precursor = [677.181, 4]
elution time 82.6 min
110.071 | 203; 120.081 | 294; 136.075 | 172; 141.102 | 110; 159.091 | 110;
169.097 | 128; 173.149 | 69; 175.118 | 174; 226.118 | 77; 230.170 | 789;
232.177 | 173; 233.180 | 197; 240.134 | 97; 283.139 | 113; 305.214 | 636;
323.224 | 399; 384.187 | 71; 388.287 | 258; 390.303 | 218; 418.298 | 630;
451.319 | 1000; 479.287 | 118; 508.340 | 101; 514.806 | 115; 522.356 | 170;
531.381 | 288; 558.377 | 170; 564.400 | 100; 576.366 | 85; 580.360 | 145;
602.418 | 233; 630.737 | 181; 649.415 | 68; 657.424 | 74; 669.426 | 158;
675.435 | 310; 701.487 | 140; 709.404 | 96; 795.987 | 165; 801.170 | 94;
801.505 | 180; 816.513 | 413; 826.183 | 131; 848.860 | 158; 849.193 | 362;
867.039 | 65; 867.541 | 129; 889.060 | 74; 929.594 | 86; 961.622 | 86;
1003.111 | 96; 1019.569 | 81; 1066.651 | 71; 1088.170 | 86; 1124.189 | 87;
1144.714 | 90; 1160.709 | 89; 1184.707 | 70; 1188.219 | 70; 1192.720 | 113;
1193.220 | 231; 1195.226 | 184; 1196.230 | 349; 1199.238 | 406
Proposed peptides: none found
Observed mass: 2704.695 Da

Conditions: The sample analysed here came from Homo sapiens. The sample was digested using trypsin. Fragmentation was carried out by HCD, with Orbitrap Exploris 480 as the instrument.